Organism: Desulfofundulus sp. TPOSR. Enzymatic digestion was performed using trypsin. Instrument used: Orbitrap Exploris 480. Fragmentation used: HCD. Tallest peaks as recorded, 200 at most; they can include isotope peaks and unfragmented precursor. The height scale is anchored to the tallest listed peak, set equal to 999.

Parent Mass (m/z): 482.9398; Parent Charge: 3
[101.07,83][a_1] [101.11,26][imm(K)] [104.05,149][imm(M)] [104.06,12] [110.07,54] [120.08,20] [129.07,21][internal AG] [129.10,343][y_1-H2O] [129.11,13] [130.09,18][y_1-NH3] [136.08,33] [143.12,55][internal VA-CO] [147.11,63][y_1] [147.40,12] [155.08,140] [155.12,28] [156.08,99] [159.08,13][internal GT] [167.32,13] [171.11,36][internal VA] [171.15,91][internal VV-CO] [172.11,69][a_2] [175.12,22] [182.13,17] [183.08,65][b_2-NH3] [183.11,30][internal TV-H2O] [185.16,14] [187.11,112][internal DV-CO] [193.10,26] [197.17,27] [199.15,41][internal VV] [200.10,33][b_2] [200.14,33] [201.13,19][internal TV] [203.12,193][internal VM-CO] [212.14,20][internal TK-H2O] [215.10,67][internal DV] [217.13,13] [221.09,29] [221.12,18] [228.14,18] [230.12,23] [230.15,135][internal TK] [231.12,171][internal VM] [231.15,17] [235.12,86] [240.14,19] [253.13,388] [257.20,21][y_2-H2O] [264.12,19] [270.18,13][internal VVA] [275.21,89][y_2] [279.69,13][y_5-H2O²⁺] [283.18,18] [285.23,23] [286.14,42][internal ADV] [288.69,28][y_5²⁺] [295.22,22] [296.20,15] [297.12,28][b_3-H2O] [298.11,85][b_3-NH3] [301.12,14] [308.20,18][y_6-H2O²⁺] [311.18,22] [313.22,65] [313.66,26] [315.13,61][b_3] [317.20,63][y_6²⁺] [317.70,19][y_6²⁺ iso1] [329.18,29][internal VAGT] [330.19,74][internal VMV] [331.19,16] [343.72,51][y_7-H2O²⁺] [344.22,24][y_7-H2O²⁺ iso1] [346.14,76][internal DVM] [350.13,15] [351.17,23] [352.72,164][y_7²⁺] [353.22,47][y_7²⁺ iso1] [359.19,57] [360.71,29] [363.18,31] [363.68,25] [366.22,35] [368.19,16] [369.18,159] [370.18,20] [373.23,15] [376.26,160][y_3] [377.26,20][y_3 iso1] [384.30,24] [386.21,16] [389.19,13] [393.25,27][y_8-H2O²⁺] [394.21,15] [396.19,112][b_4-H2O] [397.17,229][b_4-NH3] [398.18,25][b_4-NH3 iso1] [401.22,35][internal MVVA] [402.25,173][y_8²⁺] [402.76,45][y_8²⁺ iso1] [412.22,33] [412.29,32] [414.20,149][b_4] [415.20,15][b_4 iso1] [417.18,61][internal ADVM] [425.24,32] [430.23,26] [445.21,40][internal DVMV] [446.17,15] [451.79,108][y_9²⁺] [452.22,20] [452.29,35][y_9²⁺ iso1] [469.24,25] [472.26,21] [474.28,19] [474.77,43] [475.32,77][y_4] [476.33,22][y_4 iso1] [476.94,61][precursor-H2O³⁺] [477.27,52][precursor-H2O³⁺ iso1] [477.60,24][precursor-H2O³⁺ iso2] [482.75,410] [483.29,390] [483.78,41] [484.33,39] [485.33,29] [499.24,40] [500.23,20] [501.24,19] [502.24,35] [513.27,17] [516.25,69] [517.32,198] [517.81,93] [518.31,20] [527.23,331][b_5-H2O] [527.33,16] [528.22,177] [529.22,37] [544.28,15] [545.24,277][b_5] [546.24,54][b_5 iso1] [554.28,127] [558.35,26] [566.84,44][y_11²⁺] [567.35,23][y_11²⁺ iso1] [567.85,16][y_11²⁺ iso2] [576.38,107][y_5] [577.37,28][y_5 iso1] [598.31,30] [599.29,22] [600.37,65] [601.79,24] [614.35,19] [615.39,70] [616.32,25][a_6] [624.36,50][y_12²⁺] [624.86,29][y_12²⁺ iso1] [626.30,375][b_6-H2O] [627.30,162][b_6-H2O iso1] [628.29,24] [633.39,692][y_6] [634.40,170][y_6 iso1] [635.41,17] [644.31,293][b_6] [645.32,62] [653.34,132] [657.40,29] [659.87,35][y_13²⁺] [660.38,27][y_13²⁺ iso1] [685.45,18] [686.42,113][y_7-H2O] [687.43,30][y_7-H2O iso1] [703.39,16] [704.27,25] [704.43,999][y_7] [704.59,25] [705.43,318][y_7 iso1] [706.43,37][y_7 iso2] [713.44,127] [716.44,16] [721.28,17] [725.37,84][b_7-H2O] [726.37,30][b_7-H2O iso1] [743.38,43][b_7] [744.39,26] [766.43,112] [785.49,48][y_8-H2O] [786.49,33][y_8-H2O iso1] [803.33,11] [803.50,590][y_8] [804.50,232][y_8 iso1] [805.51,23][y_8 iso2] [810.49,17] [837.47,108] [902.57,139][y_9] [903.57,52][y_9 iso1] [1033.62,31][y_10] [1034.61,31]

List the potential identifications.
QADVMVVAGTVTKK - firm

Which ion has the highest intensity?
m/z 704.43, ion y_7, the last 7 residues (AGTVTKK), charge 1+.